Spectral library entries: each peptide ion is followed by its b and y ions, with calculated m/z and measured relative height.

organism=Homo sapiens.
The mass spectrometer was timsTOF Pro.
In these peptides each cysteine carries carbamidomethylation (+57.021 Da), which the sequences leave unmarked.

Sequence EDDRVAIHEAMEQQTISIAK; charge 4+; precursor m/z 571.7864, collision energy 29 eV
BEGIN PEAKS
#1 (218.150 190) <y2>
#2 (331.234 303) <y3>
#3 (418.266 421) <y4>
#4 (468.730 299) <b8^2>
#5 (516.205 303) <b4>
#6 (531.350 809) <y5>
#7 (533.252 999) <b9^2>
#8 (568.770 443) <b10^2>
#9 (615.273 291) <b5>
#10 (632.398 725) <y6>
#11 (634.290 367) <b11^2>
#12 (686.310 421) <b6>
#13 (698.812 683) <b12^2>
#14 (760.456 299) <y7>
#15 (762.841 569) <b13^2>
#16 (799.394 991) <b7>
#17 (826.870 362) <b14^2>
#18 (888.515 232) <y8>
#19 (936.453 152) <b8>
#20 (1017.557 460) <y9>
#21 (1065.496 257) <b9>
#22 (1136.533 177) <b10>
#23 (1396.616 181) <b12>
END PEAKS

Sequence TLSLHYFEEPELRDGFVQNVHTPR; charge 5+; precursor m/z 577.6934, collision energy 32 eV
BEGIN PEAKS
#1 (272.172 524) <y2>
#2 (373.219 709) <y3>
#3 (510.278 403) <y4>
#4 (552.314 379) <b5>
#5 (609.347 572) <y5>
#6 (713.371 999) <y12^2>
#7 (723.390 628) <y6>
#8 (834.434 258) <y14^2>
#9 (882.961 790) <y15^2>
#10 (947.482 532) <y16^2>
#11 (967.968 774) <b16^2>
#12 (1012.003 524) <y17^2>
#13 (1081.531 765) <b18^2>
END PEAKS

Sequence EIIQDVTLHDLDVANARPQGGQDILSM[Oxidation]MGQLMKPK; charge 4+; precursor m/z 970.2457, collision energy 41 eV
BEGIN PEAKS
#1 (243.134 540) <b2>
#2 (356.218 864) <b3>
#3 (372.261 756) <y3>
#4 (484.277 522) <b4>
#5 (503.301 603) <y4>
#6 (583.790 999) <y10^2>
#7 (599.304 486) <b5>
#8 (616.385 216) <y5>
#9 (640.332 432) <y11^2>
#10 (696.854 801) <b12^2>
#11 (698.372 783) <b6>
#12 (744.444 648) <y6>
#13 (799.420 288) <b7>
#14 (801.465 315) <y7>
#15 (838.928 837) <b15^2>
#16 (932.506 558) <y8>
#17 (1079.541 513) <y9>
#18 (1186.104 369) <b22^2>
#19 (1194.103 810) <y22^2>
#20 (1243.617 783) <b23^2>
#21 (1243.637 378) <y23^2>
#22 (1300.159 441) <b24^2>
#23 (1356.701 702) <b25^2>
#24 (1357.693 621) <y25^2>
#25 (1400.217 117) <b26^2>
END PEAKS

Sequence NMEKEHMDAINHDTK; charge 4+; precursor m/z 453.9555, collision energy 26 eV
BEGIN PEAKS
#1 (248.160 500) <y2>
#2 (363.187 694) <y3>
#3 (364.190 957) <y6^2>
#4 (385.169 999) <b6^2>
#5 (500.246 762) <y4>
#6 (614.289 804) <y5>
#7 (632.271 550) <b5>
#8 (719.841 703) <y12^2>
#9 (784.362 872) <y13^2>
END PEAKS